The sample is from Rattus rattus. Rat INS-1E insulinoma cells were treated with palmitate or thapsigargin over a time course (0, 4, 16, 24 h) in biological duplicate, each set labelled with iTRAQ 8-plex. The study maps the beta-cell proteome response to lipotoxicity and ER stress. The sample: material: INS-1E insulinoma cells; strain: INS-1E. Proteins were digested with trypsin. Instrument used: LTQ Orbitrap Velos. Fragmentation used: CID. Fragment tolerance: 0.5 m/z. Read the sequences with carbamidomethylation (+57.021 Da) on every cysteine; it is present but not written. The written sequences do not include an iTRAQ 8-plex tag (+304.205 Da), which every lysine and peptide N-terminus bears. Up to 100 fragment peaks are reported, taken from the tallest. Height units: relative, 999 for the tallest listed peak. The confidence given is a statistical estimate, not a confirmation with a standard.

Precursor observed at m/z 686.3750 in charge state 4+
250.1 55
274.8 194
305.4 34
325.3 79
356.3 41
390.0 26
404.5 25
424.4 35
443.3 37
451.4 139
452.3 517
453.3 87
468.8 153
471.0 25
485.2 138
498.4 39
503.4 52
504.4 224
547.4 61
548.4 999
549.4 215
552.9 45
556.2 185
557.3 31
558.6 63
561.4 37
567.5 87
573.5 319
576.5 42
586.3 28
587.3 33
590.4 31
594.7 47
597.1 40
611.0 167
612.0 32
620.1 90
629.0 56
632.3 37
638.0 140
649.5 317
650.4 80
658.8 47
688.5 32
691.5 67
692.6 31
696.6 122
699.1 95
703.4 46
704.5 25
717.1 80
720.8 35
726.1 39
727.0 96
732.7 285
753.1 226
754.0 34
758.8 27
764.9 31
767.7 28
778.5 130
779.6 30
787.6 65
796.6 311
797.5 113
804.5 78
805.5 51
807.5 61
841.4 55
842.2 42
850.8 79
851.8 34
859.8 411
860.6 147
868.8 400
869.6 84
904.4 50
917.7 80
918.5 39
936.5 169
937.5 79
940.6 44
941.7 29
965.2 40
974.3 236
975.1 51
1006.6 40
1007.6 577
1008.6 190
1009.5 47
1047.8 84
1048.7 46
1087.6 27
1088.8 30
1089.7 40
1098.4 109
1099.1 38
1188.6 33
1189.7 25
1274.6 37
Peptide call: FPEEEAPSTVLSQNLFTPK
P(correct): 99%
Formula: C111[13C]14H196N28[15N]2O38 | Precursor error: -1.0 ppm | Bonds covered: 12 of 18 | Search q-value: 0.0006 | Protein match: Dolichyl-diphosphooligosaccharide--protein glycosyltransferase subunit 2 (Rpn2, P25235) | Protein positions: 505-523 | Order not shown by the fragments: P2-E4, P7-T9, S12-N14
Fragment ions: y2 at 548.4, b6 at 1007.6, b1 at 452.3, y13^2 at 868.8, y3 at 649.5, y4 or b12^2 at 796.6, b15^2 at 974.3, b11^2 at 753.1, b6^2 at 504.4, y2^2 at 274.8, b6 iso1 at 1008.6, b5 at 936.5, b5^2 at 468.8, b9-18^2 at 638.0, y1 at 451.4, y4-18 at 778.5, b10^2 at 696.6, b17^2 at 1098.4, y8^2 at 620.1, b1 iso1 at 453.3, b16^2 at 1047.8, b14^2 at 917.7, b5 iso1 at 937.5, b4 at 807.5, y6-17 at 1006.6, y10^2 at 726.1, a1 at 424.4, y4-18 iso1 at 779.6